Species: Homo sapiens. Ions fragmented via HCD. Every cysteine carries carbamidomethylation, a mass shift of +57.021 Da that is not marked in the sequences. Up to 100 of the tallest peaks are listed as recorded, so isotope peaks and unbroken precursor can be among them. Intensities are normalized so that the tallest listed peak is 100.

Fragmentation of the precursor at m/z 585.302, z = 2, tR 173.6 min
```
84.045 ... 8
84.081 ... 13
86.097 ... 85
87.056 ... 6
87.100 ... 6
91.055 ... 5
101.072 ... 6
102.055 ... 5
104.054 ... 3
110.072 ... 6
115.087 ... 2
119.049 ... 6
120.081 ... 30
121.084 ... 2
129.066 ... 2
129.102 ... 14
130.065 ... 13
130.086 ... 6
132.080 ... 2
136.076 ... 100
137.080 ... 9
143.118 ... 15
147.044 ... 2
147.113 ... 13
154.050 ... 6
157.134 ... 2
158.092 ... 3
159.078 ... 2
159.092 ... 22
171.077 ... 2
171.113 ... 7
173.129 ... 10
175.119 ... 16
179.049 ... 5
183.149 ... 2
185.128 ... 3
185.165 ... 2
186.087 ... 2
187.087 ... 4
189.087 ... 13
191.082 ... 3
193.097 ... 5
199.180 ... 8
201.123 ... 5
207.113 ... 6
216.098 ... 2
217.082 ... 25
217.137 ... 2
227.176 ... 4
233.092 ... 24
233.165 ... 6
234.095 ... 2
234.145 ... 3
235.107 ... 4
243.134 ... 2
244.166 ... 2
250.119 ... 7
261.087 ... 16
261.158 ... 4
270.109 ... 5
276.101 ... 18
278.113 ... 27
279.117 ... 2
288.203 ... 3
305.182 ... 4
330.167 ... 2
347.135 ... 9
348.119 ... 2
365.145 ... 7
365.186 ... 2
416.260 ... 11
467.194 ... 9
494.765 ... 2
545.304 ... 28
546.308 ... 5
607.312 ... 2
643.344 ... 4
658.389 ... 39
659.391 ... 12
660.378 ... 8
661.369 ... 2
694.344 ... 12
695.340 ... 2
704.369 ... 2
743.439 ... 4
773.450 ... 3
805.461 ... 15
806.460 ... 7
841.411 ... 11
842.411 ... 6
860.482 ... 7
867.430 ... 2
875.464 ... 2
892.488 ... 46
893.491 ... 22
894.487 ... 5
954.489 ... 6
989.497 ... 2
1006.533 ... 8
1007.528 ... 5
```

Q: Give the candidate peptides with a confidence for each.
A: YNSFLEQLR (high, 99%)

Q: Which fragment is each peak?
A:
84.05	imm. E-H2O
86.10	imm. L/I
87.06	imm. N
87.10	imm. L/I iso1
101.07	imm. Q
102.06	imm. E
120.08	imm. F
121.08	imm. F iso1
136.08	imm. Y
137.08	imm. Y iso1
158.09	y1-NH3
175.12	y1
207.11	int SF-CO
233.17	int FL-CO
235.11	int SF
243.13	int LE
250.12	a2
261.09	b2-NH3
261.16	int FL
278.11	b2
279.12	b2 iso1
288.20	y2
347.14	b3-H2O
348.12	b3-NH3
365.15	b3
416.26	y3
494.77	y8-H2O²⁺
545.30	y4
546.31	y4 iso1
658.39	y5
659.39	y5 iso1
805.46	y6
806.46	y6 iso1
875.46	y7-NH3
892.49	y7
893.49	y7 iso1
894.49	y7 iso2
989.50	y8-NH3
1006.53	y8
1007.53	y8 iso1

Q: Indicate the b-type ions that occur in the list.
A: b2 and b3.

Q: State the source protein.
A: D-aminoacyl-tRNA deacylase 1 (DTD1, Q8TEA8), residues 106 to 114.

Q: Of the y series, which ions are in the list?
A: y1, y2, y3, y4, y5, y6, y7 and y8.

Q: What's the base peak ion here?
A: The m/z 136.076 peak is imm. Y, meaning the immonium ion of tyrosine.